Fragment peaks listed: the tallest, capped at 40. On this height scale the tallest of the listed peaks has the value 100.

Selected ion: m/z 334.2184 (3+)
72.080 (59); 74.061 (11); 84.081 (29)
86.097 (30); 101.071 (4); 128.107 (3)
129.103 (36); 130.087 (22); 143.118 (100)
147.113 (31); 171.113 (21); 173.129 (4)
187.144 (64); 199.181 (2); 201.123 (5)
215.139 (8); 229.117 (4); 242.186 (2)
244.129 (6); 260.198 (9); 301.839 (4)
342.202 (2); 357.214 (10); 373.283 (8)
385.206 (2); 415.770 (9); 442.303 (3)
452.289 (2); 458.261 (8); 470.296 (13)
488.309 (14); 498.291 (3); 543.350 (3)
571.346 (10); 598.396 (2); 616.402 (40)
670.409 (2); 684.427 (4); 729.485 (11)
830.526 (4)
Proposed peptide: LTTIAQLLK - 65% / TLKEVAVLK - 5% / none of these - 30%
Ion assignments, taking the likeliest candidate:
m/z 187.144: y3++
m/z 129.103: y1-H2O
m/z 147.113: y1
m/z 86.097: imm L/I
m/z 84.081: imm K-NH3
m/z 130.087: y1-NH3
m/z 74.061: y1++
m/z 260.198: y2
m/z 373.283: y3
m/z 215.139: b2
m/z 101.071: imm Q
m/z 242.186: y2-H2O

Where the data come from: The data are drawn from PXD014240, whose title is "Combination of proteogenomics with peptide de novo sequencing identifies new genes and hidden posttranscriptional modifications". The sample derives from Sordaria macrospora. Conditions of this sample: strain: R19027 (wild type); genotype: wild type; genome: PRJNA391581; material: mycelium; time: 7 days; medium: BMM liquid medium; method: trypsin digestion, pH 8. Protease for the digest: trypsin.